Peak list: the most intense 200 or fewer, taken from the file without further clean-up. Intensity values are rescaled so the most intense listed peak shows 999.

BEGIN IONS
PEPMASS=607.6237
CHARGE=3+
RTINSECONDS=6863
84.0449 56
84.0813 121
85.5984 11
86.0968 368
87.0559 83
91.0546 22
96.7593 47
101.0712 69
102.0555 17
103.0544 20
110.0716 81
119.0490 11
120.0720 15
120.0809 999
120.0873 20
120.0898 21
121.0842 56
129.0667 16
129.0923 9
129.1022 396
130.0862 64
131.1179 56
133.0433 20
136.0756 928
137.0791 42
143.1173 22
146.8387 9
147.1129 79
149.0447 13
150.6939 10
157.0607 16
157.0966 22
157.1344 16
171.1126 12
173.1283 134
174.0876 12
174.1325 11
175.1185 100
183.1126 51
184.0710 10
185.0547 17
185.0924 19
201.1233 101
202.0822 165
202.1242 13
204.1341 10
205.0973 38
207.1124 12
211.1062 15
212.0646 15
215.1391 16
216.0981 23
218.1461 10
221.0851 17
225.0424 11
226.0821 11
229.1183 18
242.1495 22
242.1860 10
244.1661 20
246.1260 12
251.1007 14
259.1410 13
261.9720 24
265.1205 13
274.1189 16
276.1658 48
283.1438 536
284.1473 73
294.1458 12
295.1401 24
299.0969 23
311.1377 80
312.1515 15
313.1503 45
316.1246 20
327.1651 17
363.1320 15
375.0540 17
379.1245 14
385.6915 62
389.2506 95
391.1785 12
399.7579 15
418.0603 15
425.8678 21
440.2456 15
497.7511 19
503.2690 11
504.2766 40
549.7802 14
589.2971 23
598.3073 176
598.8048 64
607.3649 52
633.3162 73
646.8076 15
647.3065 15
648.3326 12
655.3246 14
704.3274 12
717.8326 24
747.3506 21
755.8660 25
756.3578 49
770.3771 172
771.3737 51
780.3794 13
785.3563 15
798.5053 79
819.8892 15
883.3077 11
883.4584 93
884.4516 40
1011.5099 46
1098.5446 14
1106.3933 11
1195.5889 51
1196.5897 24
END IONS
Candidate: FYSNNPSQLHEDITR
How sure: 99%
Calculated monoisotopic mass: 1819.8489 Da; Precursor mass error: +0.2 ppm; Share of listed intensity explained: 72%; Bonds covered: 12 of 14; Observed mass: 1819.849 Da
Ion assignments: Imm-E-H2O at 84.04 | Imm-L/I at 86.10 | Imm-N at 87.06 | Imm-Q at 101.07 | Imm-E at 102.06 | Imm-H at 110.07 | Imm-F at 120.08 | Imm-F iso1 at 121.08 | Imm-Y at 136.08 | Imm-Y iso1 at 137.08 | internal-PS-CO at 157.10 | internal-SN-CO at 174.09 | y1 at 175.12 | internal-SN-H2O at 184.07 | internal-PS at 185.09 | internal-DI-CO at 201.12 | internal-SN at 202.08 | internal-DI-CO iso1 at 202.12 | internal-IT at 215.14 | internal-SQ at 216.10 | internal-DI at 229.12 | internal-QL at 242.15 | internal-YS at 251.10 | y2-NH3 at 259.14 | y2 at 276.17 | a2 at 283.14 | a2 iso1 at 284.15 | internal-PSQ-H2O at 295.14 | b2 at 311.14 | internal-PSQ at 313.15 | internal-SNN at 316.12 | y6²⁺ at 385.69 | y3 at 389.25 | y8-NH3²⁺ at 497.75 | y4 at 504.28 | y9²⁺ at 549.78 | y10-H2O²⁺ at 589.30 | y10²⁺ at 598.31 | y10²⁺ iso1 at 598.80 | y5 at 633.32 | y11-NH3²⁺ at 646.81 | y11-NH3²⁺ iso1 at 647.31 | y11²⁺ at 655.32 | y13-NH3²⁺ at 747.35 | y13²⁺ at 755.87 | y6 at 770.38 | y6 iso1 at 771.37 | y7 at 883.46 | y8 at 1011.51 | y9 at 1098.54 | y10 at 1195.59 | y10 iso1 at 1196.59

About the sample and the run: Sample origin: Trichoplax sp. H2. Digestion of the proteins employed trypsin. MS instrument: Q Exactive | fragmentation: HCD.